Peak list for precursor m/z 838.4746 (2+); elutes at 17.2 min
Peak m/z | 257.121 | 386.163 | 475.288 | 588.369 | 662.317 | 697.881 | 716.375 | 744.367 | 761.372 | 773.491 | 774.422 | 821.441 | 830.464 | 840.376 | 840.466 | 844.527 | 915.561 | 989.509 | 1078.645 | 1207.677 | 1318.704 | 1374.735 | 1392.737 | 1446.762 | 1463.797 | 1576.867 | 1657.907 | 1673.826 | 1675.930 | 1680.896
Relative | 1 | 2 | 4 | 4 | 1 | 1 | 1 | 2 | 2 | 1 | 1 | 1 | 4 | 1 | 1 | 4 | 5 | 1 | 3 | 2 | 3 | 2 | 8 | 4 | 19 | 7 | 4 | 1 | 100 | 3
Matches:
* VLAGQEYAAK[Carbamidomethyl]IINTK	strong
Modifications: carbamidomethylation on K10; Intensity explained: 87%; Bond coverage: 10 of 14; Precursor neutral mass: 1674.935 Da; Order not fixed by the main ion series: G4-Q5, I12-K15
Ion assignments: y(4) 475.288; y(5) 588.369; b(7)-17 744.367; b(7) 761.372; y(6) 773.491; y(7) 844.527; y(8) 915.561; y(9) 1078.645; y(10) 1207.677; y(11)-17 1318.704; y(12)-18 1374.735; y(12) 1392.737; y(13)-17 1446.762; y(13) 1463.797; y(14) 1576.867; p 1675.930

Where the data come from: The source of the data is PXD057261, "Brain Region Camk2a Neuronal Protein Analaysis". The specimen is from Mus musculus. Conditions of this sample: extract: BONCAT-labelled protein enrichment (DBCO beads). Proteins were proteolysed with trypsin. Note that the instrument was timsTOF Pro.